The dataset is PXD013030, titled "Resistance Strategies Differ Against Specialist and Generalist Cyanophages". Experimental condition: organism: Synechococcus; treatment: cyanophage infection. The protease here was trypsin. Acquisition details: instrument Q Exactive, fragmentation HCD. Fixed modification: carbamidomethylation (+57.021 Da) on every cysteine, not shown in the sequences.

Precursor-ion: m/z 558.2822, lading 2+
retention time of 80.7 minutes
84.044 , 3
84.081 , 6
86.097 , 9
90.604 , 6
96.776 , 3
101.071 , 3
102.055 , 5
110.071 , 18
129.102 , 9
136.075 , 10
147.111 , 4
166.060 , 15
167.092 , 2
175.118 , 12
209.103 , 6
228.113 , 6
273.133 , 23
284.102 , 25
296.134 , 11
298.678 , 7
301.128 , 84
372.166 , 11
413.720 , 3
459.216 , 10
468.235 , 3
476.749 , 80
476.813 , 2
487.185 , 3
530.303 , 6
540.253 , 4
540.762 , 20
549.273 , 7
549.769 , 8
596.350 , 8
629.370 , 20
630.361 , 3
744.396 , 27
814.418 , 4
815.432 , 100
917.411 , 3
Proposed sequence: YHADVNLQR, 99%
Modified residues: none; Formula: C48H74N16O15; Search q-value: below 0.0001
Matched peaks:
84.044 , 3 Q-NH3 immonium
84.081 , 6 n/a
86.097 , 9 L/I immonium
90.604 , 6 n/a
96.776 , 3 n/a
101.071 , 3 Q immonium
102.055 , 5 n/a
110.071 , 18 H immonium
129.102 , 9 n/a
136.075 , 10 Y immonium
147.111 , 4 n/a
166.060 , 15 n/a
167.092 , 2 n/a
175.118 , 12 y(1)
209.103 , 6 internal-HA
228.113 , 6 n/a
273.133 , 23 a(2)
284.102 , 25 n/a
296.134 , 11 n/a
298.678 , 7 n/a
301.128 , 84 b(2)
372.166 , 11 b(3)
413.720 , 3 n/a
459.216 , 10 n/a
468.235 , 3 y(8)-NH3^2+
476.749 , 80 y(8)^2+
476.813 , 2 n/a
487.185 , 3 n/a
530.303 , 6 y(4)
540.253 , 4 n/a
540.762 , 20 n/a
549.273 , 7 p-H2O^2+
549.769 , 8 p-NH3^2+
596.350 , 8 n/a
629.370 , 20 y(5)
630.361 , 3 n/a
744.396 , 27 y(6)
814.418 , 4 n/a
815.432 , 100 y(7)
917.411 , 3 n/a